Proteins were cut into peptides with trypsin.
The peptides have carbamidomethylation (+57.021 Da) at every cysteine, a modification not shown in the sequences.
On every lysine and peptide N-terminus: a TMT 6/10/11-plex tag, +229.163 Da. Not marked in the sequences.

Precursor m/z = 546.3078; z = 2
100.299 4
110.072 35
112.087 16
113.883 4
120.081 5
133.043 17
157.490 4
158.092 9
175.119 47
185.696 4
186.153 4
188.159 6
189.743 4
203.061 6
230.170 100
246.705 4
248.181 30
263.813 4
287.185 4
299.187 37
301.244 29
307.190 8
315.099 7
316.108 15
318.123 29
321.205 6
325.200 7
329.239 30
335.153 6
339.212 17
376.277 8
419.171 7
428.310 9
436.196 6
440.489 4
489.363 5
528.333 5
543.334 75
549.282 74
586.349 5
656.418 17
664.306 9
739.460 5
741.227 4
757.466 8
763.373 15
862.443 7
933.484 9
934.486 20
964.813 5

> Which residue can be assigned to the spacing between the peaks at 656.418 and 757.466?
The spacing comes out at 101.048. That corresponds to threonine (T), residue mass 101.048.

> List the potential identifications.
VVDLTCR, 0.99

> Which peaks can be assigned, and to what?
175.119 y1 | 335.153 y2 | 436.196 y3 | 549.282 y4 | 664.306 y5 | 763.373 y6 | 329.239 b1 | 428.310 b2 | 543.334 b3 | 656.418 b4 | 757.466 b5 | 158.092 y1-NH3 | 318.123 y2-NH3 | 419.171 y3-NH3 | 739.460 b5-H2O | 301.244 a1 | 112.087 imm R-NH3 | 133.043 imm C(cam) | 230.170 tag ion

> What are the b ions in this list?
b1, b2, b3, b4 and b5.

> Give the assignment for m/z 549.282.
It is y4 at m/z 549.282: the last 4 residues (LTCR), charge 1+.

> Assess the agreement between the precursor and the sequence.
Calc. m/z 546.3077, error +0.3 ppm.